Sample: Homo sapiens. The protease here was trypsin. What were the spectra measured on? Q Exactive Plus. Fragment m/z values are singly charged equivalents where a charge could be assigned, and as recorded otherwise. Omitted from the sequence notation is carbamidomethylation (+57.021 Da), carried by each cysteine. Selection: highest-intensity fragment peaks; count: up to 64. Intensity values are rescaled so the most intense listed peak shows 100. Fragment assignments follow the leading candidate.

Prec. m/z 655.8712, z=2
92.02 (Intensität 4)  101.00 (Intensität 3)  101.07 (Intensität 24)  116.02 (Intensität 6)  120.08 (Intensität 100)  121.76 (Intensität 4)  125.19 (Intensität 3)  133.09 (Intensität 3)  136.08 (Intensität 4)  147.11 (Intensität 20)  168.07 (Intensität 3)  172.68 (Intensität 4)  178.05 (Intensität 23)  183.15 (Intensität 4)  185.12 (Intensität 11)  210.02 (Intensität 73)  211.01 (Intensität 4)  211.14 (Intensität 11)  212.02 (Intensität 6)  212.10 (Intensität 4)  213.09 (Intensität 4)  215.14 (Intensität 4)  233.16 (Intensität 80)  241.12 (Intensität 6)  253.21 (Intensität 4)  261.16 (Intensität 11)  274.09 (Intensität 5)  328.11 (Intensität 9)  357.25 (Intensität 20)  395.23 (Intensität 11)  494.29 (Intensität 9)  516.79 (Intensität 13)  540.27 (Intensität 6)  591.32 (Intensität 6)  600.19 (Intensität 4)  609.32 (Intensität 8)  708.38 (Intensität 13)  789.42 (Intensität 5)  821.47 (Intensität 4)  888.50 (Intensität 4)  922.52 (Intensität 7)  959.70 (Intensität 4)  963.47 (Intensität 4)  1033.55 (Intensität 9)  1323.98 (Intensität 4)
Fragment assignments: Imm-Q (101.07), Imm-F (120.08), y1 (147.11), int(TL) (215.14), a2 (233.16), b2 (261.16), y3 (395.23), y4 (494.29), y9-H2O^2+ (516.79), y5-H2O (591.32), y5 (609.32), y6 (708.38), y7 (821.47), y8 (922.52), y9-NH3 (1033.55)
Matches:
* FIQTLVDVFTK	0.99
Mass error: -0.3 ppm
Cleavages seen: 8 of 10
Measured neutral mass: 1309.728 Da
Specificity: one end was not made by the enzyme
Residues whose order the peaks leave open: F1-I2, F9-T10